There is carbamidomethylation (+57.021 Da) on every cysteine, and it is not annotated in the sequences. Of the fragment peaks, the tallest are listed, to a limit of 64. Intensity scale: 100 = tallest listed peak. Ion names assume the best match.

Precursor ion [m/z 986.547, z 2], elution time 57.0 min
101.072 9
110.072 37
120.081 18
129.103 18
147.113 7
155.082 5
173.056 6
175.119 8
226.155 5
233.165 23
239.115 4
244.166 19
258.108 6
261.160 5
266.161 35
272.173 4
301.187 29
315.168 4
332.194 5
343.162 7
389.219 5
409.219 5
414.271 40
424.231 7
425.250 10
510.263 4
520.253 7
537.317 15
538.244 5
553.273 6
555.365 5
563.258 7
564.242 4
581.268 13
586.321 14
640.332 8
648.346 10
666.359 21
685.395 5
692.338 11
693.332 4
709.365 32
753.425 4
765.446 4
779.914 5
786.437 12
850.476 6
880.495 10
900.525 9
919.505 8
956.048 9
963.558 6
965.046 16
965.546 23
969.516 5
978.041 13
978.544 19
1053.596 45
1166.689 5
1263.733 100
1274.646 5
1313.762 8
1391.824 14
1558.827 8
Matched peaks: 110.07 = H immonium, 129.10 = y1-H2O, 147.11 = y1, 155.08 = PG internal, 173.06 = b1, 226.16 = y2-H2O, 239.12 = TH internal, 244.17 = y2, 266.16 = HK internal, 301.19 = y3, 315.17 = a3, 343.16 = b3, 409.22 = IGTH internal, 414.27 = y4, 424.23 = GTHK internal, 553.27 = a5, 563.26 = b5-H2O, 581.27 = b5, 586.32 = y6, 685.40 = y7, 692.34 = b6-NH3, 709.37 = b6, 779.91 = b15 2+, 786.44 = y8, 900.53 = y18 2+, 919.51 = b8, 978.04 = precursor-NH3 2+, 978.54 = precursor-NH3 2+ iso1, 1053.60 = y11, 1166.69 = y12, 1263.73 = y13, 1391.82 = y14, 1558.83 = b15
Matches:
1. [Carbamyl]-EIGTHKPLPGITVGDIGPK | firm
Formula: C88H146N24O27
Explained intensity: 67%
Bond coverage: 13 of 18
Species: Homo sapiens
Precursor neutral mass: 1971.079 Da

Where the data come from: Sample: Homo sapiens. Recorded for this sample: material: liver tissue; method: LC-MS/MS, Q Exactive HF. The proteins had been digested by trypsin. MS/MS fragmentation: HCD.